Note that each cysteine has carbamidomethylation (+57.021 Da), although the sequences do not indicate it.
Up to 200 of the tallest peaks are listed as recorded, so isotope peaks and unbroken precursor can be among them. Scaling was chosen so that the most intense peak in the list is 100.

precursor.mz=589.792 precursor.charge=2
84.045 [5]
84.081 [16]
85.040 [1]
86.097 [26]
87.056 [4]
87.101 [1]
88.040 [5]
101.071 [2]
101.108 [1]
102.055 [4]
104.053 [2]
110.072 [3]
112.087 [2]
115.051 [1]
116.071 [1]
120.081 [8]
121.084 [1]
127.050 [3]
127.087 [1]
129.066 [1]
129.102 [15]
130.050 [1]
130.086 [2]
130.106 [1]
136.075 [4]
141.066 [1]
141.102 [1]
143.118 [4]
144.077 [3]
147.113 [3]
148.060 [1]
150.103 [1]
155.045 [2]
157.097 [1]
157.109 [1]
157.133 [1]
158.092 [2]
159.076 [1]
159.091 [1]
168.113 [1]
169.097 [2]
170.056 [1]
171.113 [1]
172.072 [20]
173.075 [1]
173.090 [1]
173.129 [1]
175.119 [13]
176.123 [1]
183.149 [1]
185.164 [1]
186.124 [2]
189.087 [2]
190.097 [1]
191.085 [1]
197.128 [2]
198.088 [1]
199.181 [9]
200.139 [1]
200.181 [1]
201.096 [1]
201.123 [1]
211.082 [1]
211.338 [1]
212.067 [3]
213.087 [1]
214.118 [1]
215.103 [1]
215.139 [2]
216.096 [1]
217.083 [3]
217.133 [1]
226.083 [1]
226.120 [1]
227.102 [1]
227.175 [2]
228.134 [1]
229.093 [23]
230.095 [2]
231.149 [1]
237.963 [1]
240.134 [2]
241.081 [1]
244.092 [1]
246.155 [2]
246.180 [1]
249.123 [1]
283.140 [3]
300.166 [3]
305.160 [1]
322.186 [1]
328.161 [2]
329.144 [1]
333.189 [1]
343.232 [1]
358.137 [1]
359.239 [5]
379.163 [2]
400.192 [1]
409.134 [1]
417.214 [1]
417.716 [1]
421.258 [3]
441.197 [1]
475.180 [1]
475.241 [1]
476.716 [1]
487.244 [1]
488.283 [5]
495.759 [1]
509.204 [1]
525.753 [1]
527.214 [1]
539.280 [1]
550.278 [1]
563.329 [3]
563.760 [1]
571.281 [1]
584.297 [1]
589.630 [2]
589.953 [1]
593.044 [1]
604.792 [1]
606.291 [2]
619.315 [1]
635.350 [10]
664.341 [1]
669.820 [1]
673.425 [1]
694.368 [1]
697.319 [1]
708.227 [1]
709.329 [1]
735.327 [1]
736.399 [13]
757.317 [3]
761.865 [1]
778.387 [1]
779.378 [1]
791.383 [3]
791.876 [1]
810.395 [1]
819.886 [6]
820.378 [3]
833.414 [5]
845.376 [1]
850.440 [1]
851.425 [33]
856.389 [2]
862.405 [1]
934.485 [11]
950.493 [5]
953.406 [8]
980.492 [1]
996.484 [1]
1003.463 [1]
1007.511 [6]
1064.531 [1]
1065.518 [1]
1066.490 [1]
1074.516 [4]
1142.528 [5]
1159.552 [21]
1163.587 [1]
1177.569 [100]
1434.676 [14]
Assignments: imm E-H2O 84.045, imm L/I 86.097, a1 87.056, imm L/I 13C 87.101, imm D 88.040, imm E 102.055, imm R-NH3 112.087, imm F 120.081, imm F 13C 121.084, a2 144.077, b2-NH3 155.045, y1-H2O 157.109, y1-NH3 158.092, b2 172.072, b2 13C 173.075, y1 175.119, y1 13C 176.123, a3 201.096, b3-H2O 211.082, b3-NH3 212.067, int(GGV) 214.118, b3 229.093, b3 13C 230.095, y2 246.155, a4 300.166, b4 328.161, int(GGVD) 329.144, y3 359.239, y7-H2O++ 417.214, y4 488.283, b6-NH3 527.214, y5 635.350, y6 736.399, y7-H2O 833.414, y7 851.425, y8 950.493, y9 1007.511, y10 1064.531
Sequences that fit: {"NGGVDTFELAR": "firm"}
Modifications: none
Molecular formula: C50H79N15O18
Theoretical neutral mass: 1177.5728 Da
Share of listed intensity explained: 39%
Backbone bonds with an ion: 10 of 10
Protein: phenylalanine--tRNA ligase (NEMVEDRAFT_v1g172762, A7SP79)
Protein positions: 17-27
Measured neutral mass: 1177.569 Da
Stretches of unproven order: none

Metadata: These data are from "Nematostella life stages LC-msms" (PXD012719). The sample was sourced from Nematostella vectensis. enzyme=trypsin. MS/MS acquired on Q Exactive. Multiply charged fragments may be listed at their singly charged m/z, since the data were charge-deconvoluted.